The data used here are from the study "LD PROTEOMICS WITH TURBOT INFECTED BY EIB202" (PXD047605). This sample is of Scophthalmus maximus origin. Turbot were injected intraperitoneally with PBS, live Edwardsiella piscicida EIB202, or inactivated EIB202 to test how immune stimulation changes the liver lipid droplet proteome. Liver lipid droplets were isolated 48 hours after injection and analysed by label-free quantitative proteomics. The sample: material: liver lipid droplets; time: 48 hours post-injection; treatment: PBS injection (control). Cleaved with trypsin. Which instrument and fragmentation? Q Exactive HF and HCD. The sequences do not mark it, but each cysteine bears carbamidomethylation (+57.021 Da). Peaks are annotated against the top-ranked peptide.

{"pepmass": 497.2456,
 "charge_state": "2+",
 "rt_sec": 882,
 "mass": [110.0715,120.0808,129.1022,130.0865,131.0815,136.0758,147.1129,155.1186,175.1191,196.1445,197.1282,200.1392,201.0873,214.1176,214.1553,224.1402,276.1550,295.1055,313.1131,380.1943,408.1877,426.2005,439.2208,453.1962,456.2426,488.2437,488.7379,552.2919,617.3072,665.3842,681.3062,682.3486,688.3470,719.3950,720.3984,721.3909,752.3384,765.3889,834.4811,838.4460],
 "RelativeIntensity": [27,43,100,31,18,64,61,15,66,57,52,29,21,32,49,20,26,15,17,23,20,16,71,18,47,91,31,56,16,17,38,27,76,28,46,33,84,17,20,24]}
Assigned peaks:
  175.1191 y1 +R
  453.1962 y3 +M(+15.99)M
  681.3062 y5 +EV
  752.3384 y6 +A
  617.3072 y5-CH4SO
  688.3470 y6-CH4SO
  224.1402 b2-H2O
  214.1553 a2
  488.2437 p-H2O++
  488.7379 p-NH3++
Suggested sequence: QIAEVM(+15.99)MR (tentative); or QIAEVMM(+15.99)R (doubtful)
The doubt is over which residue is modified.